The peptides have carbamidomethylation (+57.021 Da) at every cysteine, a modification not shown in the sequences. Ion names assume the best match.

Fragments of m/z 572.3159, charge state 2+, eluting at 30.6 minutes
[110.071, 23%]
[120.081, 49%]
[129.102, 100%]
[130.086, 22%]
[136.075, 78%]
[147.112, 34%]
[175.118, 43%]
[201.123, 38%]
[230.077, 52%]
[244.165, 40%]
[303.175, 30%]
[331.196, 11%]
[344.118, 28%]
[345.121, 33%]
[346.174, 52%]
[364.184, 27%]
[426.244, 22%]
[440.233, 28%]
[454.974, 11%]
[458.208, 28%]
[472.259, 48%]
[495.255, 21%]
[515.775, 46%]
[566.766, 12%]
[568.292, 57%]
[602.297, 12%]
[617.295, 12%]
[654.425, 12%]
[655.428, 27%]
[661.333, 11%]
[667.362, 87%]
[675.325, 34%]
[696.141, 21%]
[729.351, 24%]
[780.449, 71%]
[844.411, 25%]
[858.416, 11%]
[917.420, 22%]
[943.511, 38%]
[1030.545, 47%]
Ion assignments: y1 (175.118); y2 (303.175); y3 (440.233); y4 (568.292); y5 (667.362); y6 (780.449); y7 (943.511); y7 2+ (472.259); y8 (1030.545); y8 2+ (515.775); b2 (201.123); b3 (364.184); b3-H2O (346.174); immonium H (110.071); immonium Y (136.075)
Proposed peptide: ISYLVQHQR [99%]
Elemental formula: C51H82N16O14
Calculated monoisotopic mass: 1142.6196 Da
Share of listed intensity explained: 51%
Source protein: Zinc finger protein with KRAB and SCAN domains 3 (ZKSCAN3, Q9BRR0)
Protein positions: 520-528
Order not shown by the fragments: none

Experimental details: The analysed material came from Homo sapiens. Peptides were generated by digestion with trypsin. MS2 fragmentation method: HCD.